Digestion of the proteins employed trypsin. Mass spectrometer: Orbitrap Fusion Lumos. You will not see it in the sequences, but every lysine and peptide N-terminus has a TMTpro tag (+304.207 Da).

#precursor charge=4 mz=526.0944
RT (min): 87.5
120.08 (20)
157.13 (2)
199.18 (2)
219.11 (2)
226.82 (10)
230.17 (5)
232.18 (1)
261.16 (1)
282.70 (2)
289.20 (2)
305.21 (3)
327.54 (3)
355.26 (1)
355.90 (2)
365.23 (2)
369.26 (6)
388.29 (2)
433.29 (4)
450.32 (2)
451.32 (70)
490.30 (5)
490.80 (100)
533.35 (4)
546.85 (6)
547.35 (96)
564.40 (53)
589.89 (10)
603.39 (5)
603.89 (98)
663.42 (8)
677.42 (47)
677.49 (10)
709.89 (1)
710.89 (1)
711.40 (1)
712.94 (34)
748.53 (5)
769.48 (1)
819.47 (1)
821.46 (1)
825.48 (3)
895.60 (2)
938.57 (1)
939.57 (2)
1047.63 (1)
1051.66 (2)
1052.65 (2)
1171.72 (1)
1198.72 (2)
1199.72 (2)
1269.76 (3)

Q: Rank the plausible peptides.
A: KQDIIFAILK, 99%

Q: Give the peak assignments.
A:
y1 451.32
y2 564.40
y2^2+ 282.70
y3 677.49
y4 748.53
y5 895.60
b1^2+ 369.26
b2^2+ 433.29
b3^2+ 490.80
b4^2+ 547.35
b5^2+ 603.89
b6^2+ 677.42
b7^2+ 712.94
b8^2+ 769.48
FA internal 219.11
IF internal 261.16
Imm-F 120.08
tag ion 305.21

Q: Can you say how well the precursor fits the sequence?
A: The mass error is -0.4 ppm, as the calculated m/z is 526.0946.

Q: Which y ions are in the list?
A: y1, y2, y3, y4 and y5.

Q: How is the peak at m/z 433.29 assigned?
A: The ion b2^2+ gives the peak at m/z 433.29; it corresponds to the first 2 residues (KQ), charge 2+.

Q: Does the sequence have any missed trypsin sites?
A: Yes, 1: after K1.